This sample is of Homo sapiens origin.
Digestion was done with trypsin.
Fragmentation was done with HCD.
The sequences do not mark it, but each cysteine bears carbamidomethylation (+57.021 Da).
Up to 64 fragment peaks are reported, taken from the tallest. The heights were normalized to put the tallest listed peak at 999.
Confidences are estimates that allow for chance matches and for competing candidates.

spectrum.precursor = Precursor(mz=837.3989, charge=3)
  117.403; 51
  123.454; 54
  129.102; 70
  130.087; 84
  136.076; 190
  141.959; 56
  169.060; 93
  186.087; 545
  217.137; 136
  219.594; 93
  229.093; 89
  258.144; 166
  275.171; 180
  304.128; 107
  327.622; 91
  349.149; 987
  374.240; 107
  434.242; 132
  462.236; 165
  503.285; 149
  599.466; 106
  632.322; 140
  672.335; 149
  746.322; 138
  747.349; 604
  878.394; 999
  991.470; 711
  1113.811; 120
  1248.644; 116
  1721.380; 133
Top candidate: ANYIQVNNEQSSGIIMDEEVQK isolated at M+1, highly likely
PTMs: none
Chemical formula: C105H169N29O40S
Matched intensity: 82%
Observed mass: 2509.175 Da (M+1 peak)
Order not fixed by the main ion series: A1-N2, Q5-I14, Q21-K22
Ions assigned: 129.102 is y1-H2O; 130.087 is y1-NH3; 136.076 is imm Y; 169.060 is b2-NH3; 186.087 is b2; 229.093 is int NN; 258.144 is y2-NH3; 275.171 is y2; 349.149 is b3; 374.240 is y3; 434.242 is a4; 462.236 is b4; 503.285 is y4; 632.322 is y5; 672.335 is b6-NH3; 747.349 is y6; 878.394 is y7; 991.470 is y8